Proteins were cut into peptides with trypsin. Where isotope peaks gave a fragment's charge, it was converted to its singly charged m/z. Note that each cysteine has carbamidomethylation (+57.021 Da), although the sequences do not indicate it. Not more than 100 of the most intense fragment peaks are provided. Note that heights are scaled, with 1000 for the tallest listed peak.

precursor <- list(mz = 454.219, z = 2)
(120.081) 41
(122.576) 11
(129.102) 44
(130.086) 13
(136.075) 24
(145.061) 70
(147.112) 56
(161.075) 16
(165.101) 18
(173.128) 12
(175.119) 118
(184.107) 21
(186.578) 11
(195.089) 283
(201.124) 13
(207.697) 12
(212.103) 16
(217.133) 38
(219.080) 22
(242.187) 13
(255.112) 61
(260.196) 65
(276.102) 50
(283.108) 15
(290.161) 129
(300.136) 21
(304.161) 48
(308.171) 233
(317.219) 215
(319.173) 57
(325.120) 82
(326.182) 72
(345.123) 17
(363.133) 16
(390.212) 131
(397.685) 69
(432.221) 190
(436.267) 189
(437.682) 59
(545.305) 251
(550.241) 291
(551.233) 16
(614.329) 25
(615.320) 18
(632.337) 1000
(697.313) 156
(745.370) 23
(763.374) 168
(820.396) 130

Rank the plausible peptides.
SGMSLQER (confidence 99%)

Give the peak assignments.
b2	145.06
int(SL-CO)	173.13
y1	175.12
int(SL)	201.12
int(MS)	219.08
b3	276.10
y2	304.16
b4-H2O	345.12
b4	363.13
y3	432.22
y4	545.31
y5-H2O	614.33
y5	632.34
y6-H2O	745.37
y6	763.37
y7	820.40

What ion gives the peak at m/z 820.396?
m/z 820.396 is due to y7, that is, the last 7 residues (GMSLQER), charge 1+.

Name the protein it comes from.
SERF-like protein (LOC113501643, A0A7E5WD22, Trichoplusia ni), residues 31 to 38.

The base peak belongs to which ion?
What appears at m/z 632.337 is y5, namely the last 5 residues (SLQER), charge 1+.